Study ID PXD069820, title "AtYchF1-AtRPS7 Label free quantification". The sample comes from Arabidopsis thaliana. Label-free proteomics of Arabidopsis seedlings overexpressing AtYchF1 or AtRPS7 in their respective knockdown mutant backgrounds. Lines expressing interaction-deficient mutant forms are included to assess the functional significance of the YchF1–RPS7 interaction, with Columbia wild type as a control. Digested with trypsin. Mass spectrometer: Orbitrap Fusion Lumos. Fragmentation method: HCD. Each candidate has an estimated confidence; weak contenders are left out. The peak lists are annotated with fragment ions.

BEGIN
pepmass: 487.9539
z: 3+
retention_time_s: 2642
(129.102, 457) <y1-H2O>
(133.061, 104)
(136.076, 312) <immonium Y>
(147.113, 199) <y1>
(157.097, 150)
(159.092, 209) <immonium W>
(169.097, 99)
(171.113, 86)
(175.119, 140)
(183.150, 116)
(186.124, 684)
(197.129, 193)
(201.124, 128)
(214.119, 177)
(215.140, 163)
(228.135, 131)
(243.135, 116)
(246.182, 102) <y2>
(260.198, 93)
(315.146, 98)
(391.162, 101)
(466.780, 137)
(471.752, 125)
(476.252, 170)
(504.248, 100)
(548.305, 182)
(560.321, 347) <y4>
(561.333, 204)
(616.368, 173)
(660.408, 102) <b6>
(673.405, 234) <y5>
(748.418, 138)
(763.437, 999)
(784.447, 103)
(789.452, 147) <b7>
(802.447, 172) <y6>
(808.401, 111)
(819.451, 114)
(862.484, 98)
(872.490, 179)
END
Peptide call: LKYVGVELWQVK [secure]
Molecular formula: C71H112N16O17 | Share of listed intensity explained: 30% | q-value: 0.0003 | Order not fixed by the main ion series: L1-V6, W9-Q10